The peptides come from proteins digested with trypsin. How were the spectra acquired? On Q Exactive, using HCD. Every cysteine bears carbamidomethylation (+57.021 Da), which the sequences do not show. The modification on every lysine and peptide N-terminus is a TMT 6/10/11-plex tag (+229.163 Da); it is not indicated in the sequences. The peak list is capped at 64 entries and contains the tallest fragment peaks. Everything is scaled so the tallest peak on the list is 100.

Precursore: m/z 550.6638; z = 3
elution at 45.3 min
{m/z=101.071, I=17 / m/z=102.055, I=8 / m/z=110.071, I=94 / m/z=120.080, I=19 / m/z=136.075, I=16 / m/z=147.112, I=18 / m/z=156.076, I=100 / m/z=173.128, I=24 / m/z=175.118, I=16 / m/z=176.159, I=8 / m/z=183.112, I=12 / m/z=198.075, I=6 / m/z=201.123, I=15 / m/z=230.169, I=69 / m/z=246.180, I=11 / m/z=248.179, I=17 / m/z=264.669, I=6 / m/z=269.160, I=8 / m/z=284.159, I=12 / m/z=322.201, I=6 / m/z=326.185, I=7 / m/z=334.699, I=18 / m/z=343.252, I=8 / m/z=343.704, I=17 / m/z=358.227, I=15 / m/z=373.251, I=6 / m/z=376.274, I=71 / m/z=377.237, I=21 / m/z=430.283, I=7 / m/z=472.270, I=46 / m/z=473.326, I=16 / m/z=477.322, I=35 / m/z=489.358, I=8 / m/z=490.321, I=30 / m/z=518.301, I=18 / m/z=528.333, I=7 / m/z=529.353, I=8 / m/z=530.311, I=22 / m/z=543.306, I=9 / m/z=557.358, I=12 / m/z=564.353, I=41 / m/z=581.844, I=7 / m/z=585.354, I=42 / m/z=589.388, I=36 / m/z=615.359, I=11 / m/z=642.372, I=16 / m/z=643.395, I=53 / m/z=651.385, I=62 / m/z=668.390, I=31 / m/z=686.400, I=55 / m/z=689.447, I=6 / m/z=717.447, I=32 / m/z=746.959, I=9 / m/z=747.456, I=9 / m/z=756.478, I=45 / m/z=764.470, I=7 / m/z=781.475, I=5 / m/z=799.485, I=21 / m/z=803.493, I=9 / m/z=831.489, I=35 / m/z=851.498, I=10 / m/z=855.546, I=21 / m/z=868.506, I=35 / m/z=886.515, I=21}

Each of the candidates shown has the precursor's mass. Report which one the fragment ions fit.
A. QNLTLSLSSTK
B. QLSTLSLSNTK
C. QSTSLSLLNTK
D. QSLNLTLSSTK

A, which is QNLTLSLSSTK. The number of matched b and y ions is 12 for A, 3 for B, 3 for C and 7 for D.

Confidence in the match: confident, 99%
Matched peaks:
376.274 y1
477.322 y2
564.353 y3
651.385 y4
764.470 y5
851.498 y6
358.227 b1
472.270 b2
585.354 b3
686.400 b4
799.485 b5
886.515 b6
668.390 b4-H2O
781.475 b5-H2O
868.506 b6-H2O
557.358 a3
101.071 imm(Q)
230.169 whole tag